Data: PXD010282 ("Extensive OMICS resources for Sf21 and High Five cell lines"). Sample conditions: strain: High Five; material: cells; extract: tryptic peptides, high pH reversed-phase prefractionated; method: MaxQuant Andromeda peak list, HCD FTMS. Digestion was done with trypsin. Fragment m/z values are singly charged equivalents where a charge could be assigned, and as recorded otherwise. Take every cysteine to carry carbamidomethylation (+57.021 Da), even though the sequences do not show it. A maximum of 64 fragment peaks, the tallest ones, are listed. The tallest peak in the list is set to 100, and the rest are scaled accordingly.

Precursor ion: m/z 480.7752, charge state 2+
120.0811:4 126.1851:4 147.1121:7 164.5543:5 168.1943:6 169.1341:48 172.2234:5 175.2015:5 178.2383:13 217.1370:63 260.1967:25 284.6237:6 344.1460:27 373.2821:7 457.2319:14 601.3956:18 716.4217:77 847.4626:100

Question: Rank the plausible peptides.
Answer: IMDLDLLK
Est. probability: 95%

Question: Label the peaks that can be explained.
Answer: 147.1121 y1, 217.1370 a2, 260.1967 y2, 344.1460 int(DLD), 373.2821 y3, 457.2319 int(DLDL), 601.3956 y5, 716.4217 y6, 847.4626 y7

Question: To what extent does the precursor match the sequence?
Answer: Calculated m/z 480.7754 implies an error of -0.3 ppm.